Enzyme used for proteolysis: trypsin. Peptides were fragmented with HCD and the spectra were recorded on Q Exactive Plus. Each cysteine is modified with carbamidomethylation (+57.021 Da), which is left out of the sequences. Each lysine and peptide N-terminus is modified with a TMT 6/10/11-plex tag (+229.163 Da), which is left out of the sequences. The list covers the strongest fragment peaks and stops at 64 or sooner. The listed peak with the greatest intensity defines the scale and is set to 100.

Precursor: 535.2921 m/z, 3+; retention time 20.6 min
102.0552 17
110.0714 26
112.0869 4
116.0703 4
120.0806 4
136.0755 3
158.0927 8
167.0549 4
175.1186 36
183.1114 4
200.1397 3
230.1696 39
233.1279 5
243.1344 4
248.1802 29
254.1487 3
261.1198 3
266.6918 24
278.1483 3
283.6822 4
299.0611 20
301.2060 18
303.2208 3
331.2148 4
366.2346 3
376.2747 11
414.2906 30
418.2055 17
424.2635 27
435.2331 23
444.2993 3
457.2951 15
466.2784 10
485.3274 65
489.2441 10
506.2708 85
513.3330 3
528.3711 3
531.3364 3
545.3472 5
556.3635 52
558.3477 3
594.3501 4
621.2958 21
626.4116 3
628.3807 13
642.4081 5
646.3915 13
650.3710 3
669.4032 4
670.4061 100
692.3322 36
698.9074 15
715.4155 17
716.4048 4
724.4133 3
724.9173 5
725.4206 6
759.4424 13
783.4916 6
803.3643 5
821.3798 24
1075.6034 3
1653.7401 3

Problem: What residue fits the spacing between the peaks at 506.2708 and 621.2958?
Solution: The gap comes to 115.0250. The residue that fits is aspartate (D), residue mass 115.0269.

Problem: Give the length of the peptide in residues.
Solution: 13 residues in total.

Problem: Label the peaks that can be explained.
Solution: b5 670.4061 | y4 506.2708 | b3 485.3274 | b4 556.3635 | whole tag 230.1696 | y1 175.1186 | y6 692.3322 | b2 414.2906 | y7 821.3798 | y3 435.2331 | y5 621.2958 | b1 301.2060 | imm. E 102.0552 | y3-17 418.2055 | y4-17 489.2441 | y1-17 158.0927 | b6 783.4916 | a5 642.4081 | y7-18 803.3643 | internal LE 243.1344 | imm. R-17 112.0869 | a4 528.3711 | imm. Y 136.0755

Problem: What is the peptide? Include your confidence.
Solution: AIAANLEADAPYR (very strong, 99%)